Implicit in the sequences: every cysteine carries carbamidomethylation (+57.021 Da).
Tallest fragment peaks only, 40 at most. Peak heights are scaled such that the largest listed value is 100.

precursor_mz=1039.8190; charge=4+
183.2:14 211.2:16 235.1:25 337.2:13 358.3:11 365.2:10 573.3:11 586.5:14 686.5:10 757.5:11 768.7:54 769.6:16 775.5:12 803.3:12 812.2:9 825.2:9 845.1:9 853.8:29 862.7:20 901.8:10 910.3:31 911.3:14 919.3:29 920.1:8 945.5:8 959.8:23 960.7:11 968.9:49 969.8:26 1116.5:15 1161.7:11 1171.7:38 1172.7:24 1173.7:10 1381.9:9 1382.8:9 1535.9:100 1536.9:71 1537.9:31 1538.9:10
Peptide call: HPLAVASVPVVGGHSDVTIVPLFSQLPGPLPEEGELTQIR
How sure: very likely, 90%
PTMs: none
Formula: C189H303N49O56
Calculated monoisotopic mass: 4155.2368 Da
Precursor error: +2.4 ppm
Share of listed intensity explained: 65%
Bond coverage: 11 of 39
Neutral mass: 4155.247 Da
Fragment assignments: 235.1 -> b(2), 586.5 -> y(10)²⁺, 757.5 -> b(8)-H2O, 768.7 -> y(14)²⁺, 775.5 -> b(8), 812.2 -> b(17)²⁺, 825.2 -> y(15)²⁺, 862.7 -> b(18)²⁺, 910.3 -> b(19)-H2O²⁺, 919.3 -> b(19)²⁺, 945.5 -> y(8), 959.8 -> b(20)-H2O²⁺, 968.9 -> b(20)²⁺, 1171.7 -> y(10), 1172.7 -> y(10) isotope, 1381.9 -> y(12), 1382.8 -> y(12) isotope, 1535.9 -> y(14), 1536.9 -> y(14) isotope

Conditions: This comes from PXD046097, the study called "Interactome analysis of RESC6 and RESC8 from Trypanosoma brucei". The origin of the sample is Trypanosoma brucei. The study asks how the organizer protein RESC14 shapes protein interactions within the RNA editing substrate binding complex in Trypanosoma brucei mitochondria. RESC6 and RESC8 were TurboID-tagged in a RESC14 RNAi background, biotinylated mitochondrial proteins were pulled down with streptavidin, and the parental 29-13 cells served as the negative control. Conditions of this sample: strain: procyclic form 29-13; material: mitochondrial extract; extract: streptavidin pulldown of biotinylated proteins; genotype: parental (no TurboID). Digestion was done with trypsin. Spectra were acquired by HCD fragmentation; the instrument was Orbitrap Fusion Lumos. The fragment scans are low resolution (about ±0.5 m/z).